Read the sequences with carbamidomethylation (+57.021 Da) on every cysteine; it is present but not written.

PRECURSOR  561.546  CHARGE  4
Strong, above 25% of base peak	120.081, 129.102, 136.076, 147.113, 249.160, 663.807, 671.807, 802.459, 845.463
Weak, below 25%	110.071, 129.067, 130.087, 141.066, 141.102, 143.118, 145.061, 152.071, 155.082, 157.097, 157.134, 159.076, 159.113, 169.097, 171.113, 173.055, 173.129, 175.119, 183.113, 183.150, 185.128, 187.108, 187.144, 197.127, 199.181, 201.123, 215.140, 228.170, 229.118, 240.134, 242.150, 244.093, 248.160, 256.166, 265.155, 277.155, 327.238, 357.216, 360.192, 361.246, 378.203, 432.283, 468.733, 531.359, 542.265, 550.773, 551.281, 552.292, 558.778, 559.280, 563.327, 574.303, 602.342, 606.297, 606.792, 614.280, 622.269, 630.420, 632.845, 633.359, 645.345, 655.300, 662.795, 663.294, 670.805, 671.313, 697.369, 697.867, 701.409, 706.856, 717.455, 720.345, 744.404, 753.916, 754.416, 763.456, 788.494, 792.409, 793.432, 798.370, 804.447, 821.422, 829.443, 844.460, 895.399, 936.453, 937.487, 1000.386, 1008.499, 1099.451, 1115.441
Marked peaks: none
Best candidate: no reliable match
Observed mass: 2242.155 Da

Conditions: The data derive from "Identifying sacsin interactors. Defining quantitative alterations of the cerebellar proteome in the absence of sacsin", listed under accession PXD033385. Species listed for the study: Homo sapiens and Mus musculus. Experimental condition: strain: C57BL/6; material: cerebellum; genotype: wild type; extract: whole tissue lysate (8 M urea); method: Orbitrap Exploris 480. Digestion of the proteins employed trypsin. MS2 fragmentation method: HCD.